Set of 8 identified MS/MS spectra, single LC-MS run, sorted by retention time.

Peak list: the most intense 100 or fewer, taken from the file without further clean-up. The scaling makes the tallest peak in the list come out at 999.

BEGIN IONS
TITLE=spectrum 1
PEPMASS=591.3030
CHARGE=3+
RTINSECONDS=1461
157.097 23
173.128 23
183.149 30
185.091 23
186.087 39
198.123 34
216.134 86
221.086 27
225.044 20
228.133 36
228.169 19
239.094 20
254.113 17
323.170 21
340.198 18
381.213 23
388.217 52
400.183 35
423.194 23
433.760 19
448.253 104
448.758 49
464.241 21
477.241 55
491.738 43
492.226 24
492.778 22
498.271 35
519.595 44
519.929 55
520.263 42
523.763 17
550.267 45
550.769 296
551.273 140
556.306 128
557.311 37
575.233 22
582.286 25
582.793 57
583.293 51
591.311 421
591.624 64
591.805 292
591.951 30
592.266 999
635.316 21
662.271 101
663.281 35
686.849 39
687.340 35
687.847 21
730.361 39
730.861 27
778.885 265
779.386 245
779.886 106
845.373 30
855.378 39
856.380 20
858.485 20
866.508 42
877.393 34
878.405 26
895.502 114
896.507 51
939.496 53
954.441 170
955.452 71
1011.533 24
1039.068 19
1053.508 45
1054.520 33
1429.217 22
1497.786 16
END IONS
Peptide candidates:
#1 SKPSSQFDPNKPAPSGK | 90%
Mods: none
Observed mass: 1770.887 Da
Ions assigned: 778.89 -> y15 2+, 779.39 -> y15 2+ iso1, 556.31 -> y6, 895.50 -> y9, 779.89 -> y15 2+ iso2, 448.25 -> y9 2+, 216.13 -> b2, 519.93 -> y15 3+ iso1, 388.22 -> y4, 896.51 -> y9 iso1, 448.76 -> y9 2+ iso1, 519.60 -> y15 3+, 520.26 -> y15 3+ iso2, 730.36 -> y14 2+, 686.85 -> y13 2+, 557.31 -> y6 iso1, 400.18 -> internal-PSSQ, 198.12 -> b2-H2O, 877.39 -> b8, 730.86 -> y14 2+ iso1, 157.10 -> b3 2+, 340.20 -> internal-PNK

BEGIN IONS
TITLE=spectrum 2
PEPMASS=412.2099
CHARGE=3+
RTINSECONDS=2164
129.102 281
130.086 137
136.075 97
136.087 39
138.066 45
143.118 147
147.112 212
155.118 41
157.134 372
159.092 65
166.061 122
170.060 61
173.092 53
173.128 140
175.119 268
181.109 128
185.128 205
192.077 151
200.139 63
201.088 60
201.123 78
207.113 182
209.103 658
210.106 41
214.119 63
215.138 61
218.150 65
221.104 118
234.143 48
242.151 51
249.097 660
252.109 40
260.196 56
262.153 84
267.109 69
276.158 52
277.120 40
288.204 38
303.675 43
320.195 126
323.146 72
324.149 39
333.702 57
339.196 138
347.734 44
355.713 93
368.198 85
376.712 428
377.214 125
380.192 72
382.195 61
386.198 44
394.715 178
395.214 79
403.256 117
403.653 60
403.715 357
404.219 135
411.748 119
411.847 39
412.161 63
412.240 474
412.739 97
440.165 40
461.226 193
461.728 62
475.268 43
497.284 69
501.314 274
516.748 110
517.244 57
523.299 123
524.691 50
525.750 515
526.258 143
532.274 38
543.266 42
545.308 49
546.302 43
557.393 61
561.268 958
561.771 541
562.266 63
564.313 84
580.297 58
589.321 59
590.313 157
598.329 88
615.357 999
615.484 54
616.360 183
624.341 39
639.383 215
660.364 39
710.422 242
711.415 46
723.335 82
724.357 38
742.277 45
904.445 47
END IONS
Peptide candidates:
#1 LAEDEAFQRR | 99%
Mods: none
Observed mass: 1233.608 Da
Ions assigned: 561.27 -> y9 2+, 561.77 -> y9 2+ iso1, 525.75 -> y8 2+, 157.13 -> a2, 403.72 -> y6 2+, 175.12 -> y1, 185.13 -> b2, 461.23 -> y7 2+, 394.72 -> y6-H2O 2+, 339.20 -> y5 2+, 404.22 -> y6 2+ iso1, 516.75 -> y8-H2O 2+, 395.21 -> y6-H2O 2+ iso1, 461.73 -> y7 2+ iso1, 589.32 -> y4-NH3, 517.24 -> y8-H2O 2+ iso1, 303.68 -> y4 2+, 660.36 -> y5-NH3

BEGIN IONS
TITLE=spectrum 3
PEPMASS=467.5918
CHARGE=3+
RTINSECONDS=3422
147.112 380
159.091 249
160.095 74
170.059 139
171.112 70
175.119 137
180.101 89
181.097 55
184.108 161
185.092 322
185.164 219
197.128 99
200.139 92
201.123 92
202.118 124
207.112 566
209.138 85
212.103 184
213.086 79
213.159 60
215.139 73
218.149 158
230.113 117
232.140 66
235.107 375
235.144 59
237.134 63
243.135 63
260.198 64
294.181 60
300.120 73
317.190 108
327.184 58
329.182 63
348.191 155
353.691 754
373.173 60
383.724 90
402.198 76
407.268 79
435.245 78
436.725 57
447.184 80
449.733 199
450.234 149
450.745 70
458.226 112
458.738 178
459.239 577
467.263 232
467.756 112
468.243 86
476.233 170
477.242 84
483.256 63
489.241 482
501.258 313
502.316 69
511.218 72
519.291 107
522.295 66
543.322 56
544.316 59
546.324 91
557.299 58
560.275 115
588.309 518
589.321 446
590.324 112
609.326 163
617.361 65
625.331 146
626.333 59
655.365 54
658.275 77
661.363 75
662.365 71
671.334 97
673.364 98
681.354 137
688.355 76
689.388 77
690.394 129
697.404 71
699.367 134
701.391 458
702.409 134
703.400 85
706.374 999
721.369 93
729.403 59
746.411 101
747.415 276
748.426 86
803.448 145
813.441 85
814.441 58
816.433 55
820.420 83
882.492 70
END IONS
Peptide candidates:
#1 KSEGVPTILEEAK | 99%
Mods: none
Observed mass: 1399.754 Da
Ions assigned: 589.32 -> y5, 147.11 -> y1, 501.26 -> b5, 476.23 -> y4, 218.15 -> y2, 803.45 -> y7, 681.35 -> b7-H2O, 702.41 -> y6, 699.37 -> b7, 458.23 -> y4-H2O, 590.32 -> y5 iso1, 201.12 -> y2-NH3, 200.14 -> y2-H2O, 402.20 -> b4, 882.49 -> y8-H2O, 329.18 -> y3-H2O, 483.26 -> b5-H2O

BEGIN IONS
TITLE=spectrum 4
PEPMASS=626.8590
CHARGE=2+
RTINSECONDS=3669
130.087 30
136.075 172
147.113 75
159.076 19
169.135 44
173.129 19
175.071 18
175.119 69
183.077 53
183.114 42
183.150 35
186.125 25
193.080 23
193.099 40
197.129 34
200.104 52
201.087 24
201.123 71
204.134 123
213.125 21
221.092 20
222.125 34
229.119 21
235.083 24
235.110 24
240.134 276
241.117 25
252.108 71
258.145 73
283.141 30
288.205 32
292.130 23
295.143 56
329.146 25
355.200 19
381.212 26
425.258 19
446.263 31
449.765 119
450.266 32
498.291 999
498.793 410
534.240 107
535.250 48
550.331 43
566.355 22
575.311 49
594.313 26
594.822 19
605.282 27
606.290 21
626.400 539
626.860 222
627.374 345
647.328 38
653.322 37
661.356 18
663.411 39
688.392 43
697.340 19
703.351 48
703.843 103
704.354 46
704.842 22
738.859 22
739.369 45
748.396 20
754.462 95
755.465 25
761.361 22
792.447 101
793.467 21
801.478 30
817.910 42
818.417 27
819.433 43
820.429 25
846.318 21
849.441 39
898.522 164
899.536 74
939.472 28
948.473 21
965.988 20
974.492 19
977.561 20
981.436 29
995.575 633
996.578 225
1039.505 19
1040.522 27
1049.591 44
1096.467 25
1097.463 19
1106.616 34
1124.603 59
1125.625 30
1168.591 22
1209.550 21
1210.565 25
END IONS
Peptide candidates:
#1 KEPPLLELEGK | 99%
Mods: none
Protein match: Adenylyl cyclase-associated protein (Cap1, G3HN88)
Location: 316-326
Species: Cricetulus griseus
Observed mass: 1251.703 Da
Ions assigned: 498.29 -> y9 2+, 995.58 -> y9, 498.79 -> y9 2+ iso1, 240.13 -> b2-H2O, 996.58 -> y9 iso1, 626.86 -> p 2+, 898.52 -> y8, 204.13 -> y2, 449.77 -> y8 2+, 147.11 -> y1, 258.15 -> b2, 1124.60 -> y10, 575.31 -> y5, 1049.59 -> b9, 688.39 -> y6, 663.41 -> internal-PPLLEL, 1106.62 -> b10, 450.27 -> y8 2+ iso1, 446.26 -> y4, 130.09 -> y1-NH3, 801.48 -> y7, 186.13 -> y2-H2O, 241.12 -> b2-NH3, 566.36 -> internal-PLLEL, 977.56 -> y9-H2O, 355.20 -> b3

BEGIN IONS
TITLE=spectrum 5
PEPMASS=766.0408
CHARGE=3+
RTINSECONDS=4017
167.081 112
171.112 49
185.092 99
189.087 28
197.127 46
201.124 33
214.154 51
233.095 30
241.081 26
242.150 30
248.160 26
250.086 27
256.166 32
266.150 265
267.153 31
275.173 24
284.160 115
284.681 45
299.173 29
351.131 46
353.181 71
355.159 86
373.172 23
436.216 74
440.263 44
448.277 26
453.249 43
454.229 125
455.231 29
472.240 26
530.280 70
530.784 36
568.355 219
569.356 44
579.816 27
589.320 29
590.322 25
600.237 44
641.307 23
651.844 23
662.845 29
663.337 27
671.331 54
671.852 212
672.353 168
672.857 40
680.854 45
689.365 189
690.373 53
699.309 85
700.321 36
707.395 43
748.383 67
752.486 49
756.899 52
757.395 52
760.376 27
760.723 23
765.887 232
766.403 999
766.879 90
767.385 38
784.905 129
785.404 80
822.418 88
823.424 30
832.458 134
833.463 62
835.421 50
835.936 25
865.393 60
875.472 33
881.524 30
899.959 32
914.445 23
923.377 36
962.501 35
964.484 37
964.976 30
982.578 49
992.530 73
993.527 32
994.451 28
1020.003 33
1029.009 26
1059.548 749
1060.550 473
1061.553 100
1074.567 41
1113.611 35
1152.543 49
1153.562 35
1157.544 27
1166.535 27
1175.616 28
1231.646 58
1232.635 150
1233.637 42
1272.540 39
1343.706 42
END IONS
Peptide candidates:
#1 GLKPLSTC(cam)GTEC(cam)GLDSTASLTK | 90%
Mods: carbamidomethylation on C8 and carbamidomethylation on C12
Protein match: Aftiphilin isoform X2 (Aftph, A0A9J7KEX4)
Location: 207-228
Species: Cricetulus griseus
Observed mass: 2295.101 Da
Ions assigned: 822.42 -> y8, 992.53 -> y10, 171.11 -> b2, 1152.54 -> y11, 707.40 -> y7, 993.53 -> y10 iso1, 823.42 -> y8 iso1, 760.38 -> p-NH3 3+, 448.28 -> y4, 248.16 -> y2, 641.31 -> y12 2+

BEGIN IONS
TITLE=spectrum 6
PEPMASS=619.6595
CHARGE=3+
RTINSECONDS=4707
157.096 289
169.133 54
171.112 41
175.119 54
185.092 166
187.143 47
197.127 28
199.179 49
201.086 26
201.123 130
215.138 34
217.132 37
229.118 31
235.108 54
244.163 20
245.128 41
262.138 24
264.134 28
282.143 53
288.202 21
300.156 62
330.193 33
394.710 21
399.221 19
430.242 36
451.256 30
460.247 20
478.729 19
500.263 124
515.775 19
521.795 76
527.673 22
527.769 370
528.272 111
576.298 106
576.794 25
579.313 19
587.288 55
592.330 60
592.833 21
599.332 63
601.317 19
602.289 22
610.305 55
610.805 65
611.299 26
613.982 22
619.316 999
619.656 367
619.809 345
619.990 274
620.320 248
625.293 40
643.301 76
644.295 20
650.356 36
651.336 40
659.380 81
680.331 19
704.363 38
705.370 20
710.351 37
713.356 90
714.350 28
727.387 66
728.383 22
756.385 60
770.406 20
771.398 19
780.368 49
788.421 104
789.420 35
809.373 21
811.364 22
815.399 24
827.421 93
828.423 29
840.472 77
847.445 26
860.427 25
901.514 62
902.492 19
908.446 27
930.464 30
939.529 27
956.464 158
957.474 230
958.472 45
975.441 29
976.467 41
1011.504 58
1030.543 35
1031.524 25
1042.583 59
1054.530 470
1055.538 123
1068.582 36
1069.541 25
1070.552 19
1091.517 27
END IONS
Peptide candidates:
#1 LRDEELAELENELRK | 90%
Mods: none
Observed mass: 1855.957 Da
Ions assigned: 619.66 -> p 3+, 619.99 -> p 3+ iso1, 620.32 -> p 3+ iso2, 956.46 -> b8, 788.42 -> y6, 827.42 -> b7, 659.38 -> y5, 643.30 -> b5, 756.39 -> b6, 625.29 -> b5-H2O, 789.42 -> y6 iso1, 1030.54 -> y8, 330.19 -> y5 2+, 451.26 -> y7 2+, 828.42 -> b7 iso1, 1069.54 -> b9, 613.98 -> p-NH3 3+, 394.71 -> y6 2+, 770.41 -> y6-H2O, 515.78 -> y8 2+, 1070.55 -> b9 iso1, 771.40 -> y6-NH3
Likely also present: SPPPFPGEPWK/2 at m/z 619.81, with 185.09 -> b2, 282.14 -> b3, 430.24 -> y3, 713.36 -> y6, 809.37 -> b8, 860.43 -> y7, 957.47 -> y8, 1054.53 -> y9

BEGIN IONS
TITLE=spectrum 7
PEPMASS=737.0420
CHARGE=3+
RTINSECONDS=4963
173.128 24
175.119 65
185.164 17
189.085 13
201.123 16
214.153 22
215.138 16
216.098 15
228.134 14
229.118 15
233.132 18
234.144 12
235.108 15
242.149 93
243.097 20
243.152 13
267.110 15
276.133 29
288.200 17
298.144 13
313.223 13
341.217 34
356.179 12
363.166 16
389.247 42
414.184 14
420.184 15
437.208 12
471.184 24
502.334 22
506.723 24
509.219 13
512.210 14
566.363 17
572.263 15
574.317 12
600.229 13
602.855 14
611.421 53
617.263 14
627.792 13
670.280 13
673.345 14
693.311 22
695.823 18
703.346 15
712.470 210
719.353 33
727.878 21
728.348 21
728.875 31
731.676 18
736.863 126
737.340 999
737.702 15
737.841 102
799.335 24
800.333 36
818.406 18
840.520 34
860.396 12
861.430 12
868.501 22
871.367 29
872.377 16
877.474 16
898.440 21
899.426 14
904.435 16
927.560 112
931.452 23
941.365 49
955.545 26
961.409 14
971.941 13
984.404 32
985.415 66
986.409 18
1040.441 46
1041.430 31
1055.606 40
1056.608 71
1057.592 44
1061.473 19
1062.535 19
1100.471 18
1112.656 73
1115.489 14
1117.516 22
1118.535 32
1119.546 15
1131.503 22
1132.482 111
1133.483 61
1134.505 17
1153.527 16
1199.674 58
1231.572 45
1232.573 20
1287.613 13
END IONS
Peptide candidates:
#1 C(cam)NLHMNGNVITSEQPILLR | 90%
Mods: carbamidomethylation on C1
Observed mass: 2208.104 Da
Ions assigned: 1056.61 -> y9, 175.12 -> y1, 611.42 -> y5, 941.37 -> b8, 1040.44 -> b9, 955.55 -> y8, 471.18 -> b8 2+, 288.20 -> y2, 1153.53 -> b10, 512.21 -> b9-NH3 2+, 627.79 -> b11 2+

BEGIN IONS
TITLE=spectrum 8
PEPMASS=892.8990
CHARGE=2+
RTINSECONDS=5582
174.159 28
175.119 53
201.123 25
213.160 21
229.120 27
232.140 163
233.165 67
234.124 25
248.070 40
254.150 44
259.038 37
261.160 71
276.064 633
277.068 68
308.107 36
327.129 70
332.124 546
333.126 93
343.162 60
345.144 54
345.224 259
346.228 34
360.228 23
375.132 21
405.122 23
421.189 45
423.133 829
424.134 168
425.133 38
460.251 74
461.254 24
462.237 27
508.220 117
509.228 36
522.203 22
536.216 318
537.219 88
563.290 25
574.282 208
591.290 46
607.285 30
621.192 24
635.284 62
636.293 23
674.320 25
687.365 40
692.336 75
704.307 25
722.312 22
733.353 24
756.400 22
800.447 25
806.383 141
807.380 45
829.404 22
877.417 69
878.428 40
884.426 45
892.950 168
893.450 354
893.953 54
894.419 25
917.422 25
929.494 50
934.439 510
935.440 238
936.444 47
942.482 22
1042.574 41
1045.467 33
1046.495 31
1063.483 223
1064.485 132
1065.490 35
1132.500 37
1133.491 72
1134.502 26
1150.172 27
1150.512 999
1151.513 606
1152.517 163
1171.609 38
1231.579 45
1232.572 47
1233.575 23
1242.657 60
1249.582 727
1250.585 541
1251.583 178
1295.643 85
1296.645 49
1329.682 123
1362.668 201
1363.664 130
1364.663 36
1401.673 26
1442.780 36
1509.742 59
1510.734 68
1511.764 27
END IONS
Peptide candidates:
#1 DC(cam)FIVSEGANTMDIGR | 99%
Mods: carbamidomethylation on C2
Observed mass: 1783.783 Da
Ions assigned: 1150.51 -> y11, 423.13 -> b3, 1249.58 -> y12, 276.06 -> b2, 1151.51 -> y11 iso1, 1250.59 -> y12 iso1, 934.44 -> y9, 536.22 -> b4, 345.22 -> y3, 935.44 -> y9 iso1, 1063.48 -> y10, 1362.67 -> y13, 1251.58 -> y12 iso2, 424.13 -> b3 iso1, 1152.52 -> y11 iso2, 232.14 -> y2, 806.38 -> y7, 1064.49 -> y10 iso1, 1363.66 -> y13 iso1, 508.22 -> a4, 537.22 -> b4 iso1, 692.34 -> y6, 460.25 -> y4, 1133.49 -> y11-NH3, 261.16 -> internal-FI, 877.42 -> y8, 1510.73 -> y14 iso1, 277.07 -> b2 iso1, 233.17 -> internal-FI-CO, 635.28 -> b5, 1509.74 -> y14, 175.12 -> y1, 1232.57 -> y12-H2O iso1, 936.44 -> y9 iso2, 591.29 -> y5, 421.19 -> internal-C(cam)FI, 807.38 -> y7 iso1, 1231.58 -> y12-H2O, 248.07 -> a2, 878.43 -> y8 iso1, 1132.50 -> y11-H2O, 509.23 -> a4 iso1, 308.11 -> internal-C(cam)F, 1364.66 -> y13 iso2, 1065.49 -> y10 iso2, 346.23 -> y3 iso1, 1045.47 -> y10-H2O, 229.12 -> internal-DI, 1134.50 -> y11-NH3 iso1, 201.12 -> internal-DI-CO, 704.31 -> b6-H2O, 461.25 -> y4 iso1, 1233.58 -> y12-H2O iso2, 360.23 -> internal-FIV, 636.29 -> b5 iso1, 405.12 -> b3-H2O, 722.31 -> b6, 213.16 -> internal-IV

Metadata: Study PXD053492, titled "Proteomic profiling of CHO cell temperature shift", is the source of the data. The sample derives from Cricetulus griseus. The digestion used trypsin. Instrument: Orbitrap Eclipse, HCD.